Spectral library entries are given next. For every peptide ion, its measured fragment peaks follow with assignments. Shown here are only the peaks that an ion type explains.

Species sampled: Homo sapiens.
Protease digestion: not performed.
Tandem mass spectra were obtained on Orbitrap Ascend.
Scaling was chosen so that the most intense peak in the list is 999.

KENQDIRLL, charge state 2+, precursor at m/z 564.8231
(442.732, 291) <b7(2+)>
(514.373, 725) <y4>
(556.308, 663) <precursor-NH3(2+)>
(615.277, 556) <b5>
(629.400, 260) <y5>
(871.502, 890) <y7>
(1000.543, 999) <y8>
Probability correct: 99%

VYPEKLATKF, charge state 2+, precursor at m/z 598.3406
(120.081, 16) <imm. F>
(136.076, 108) <imm. Y>
(166.087, 11) <y1>
(199.108, 11) <internal PE-CO>
(227.103, 20) <internal PE>
(235.144, 197) <a2>
(263.139, 29) <b2>
(294.181, 13) <y2>
(355.197, 16) <internal PEK>
(466.268, 11) <y4>
(539.319, 21) <internal PEKLA>
(579.350, 15) <y5>
(640.368, 23) <internal PEKLAT>
(707.446, 33) <y6>
(836.490, 14) <y7>
(933.542, 999) <y8>
(1096.602, 99) <y9>
(1195.674, 117) <precursor>
Probability correct: 99%